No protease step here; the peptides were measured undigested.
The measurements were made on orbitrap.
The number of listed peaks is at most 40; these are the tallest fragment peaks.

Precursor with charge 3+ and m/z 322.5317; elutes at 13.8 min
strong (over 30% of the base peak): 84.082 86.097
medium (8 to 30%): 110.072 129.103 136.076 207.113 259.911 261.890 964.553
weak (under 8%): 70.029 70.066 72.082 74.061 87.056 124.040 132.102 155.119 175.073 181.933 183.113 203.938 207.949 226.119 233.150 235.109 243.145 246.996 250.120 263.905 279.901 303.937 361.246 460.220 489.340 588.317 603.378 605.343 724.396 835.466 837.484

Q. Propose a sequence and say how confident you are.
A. KAYNKKTL, 99%

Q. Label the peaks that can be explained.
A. 74.061 is imm(T) | 84.082 is imm(K-NH3) | 86.097 is imm(L/I) | 87.056 is imm(N) | 132.102 is y1 | 136.076 is imm(Y) | 183.113 is b2-NH3 | 233.150 is y2 | 361.246 is y3 | 460.220 is b4-NH3 | 489.340 is y4 | 588.317 is b5-NH3 | 603.378 is y5 | 605.343 is b5 | 837.484 is y7

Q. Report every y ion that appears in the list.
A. y1, y2, y3, y4, y5 and y7.

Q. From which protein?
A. Glutamine and serine-rich protein 1 (QSER1, Q2KHR3), residues 1639 to 1646.

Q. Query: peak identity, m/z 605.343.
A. The peak at m/z 605.343 comes from b5, that is, the first 5 residues (KAYNK), charge 1+.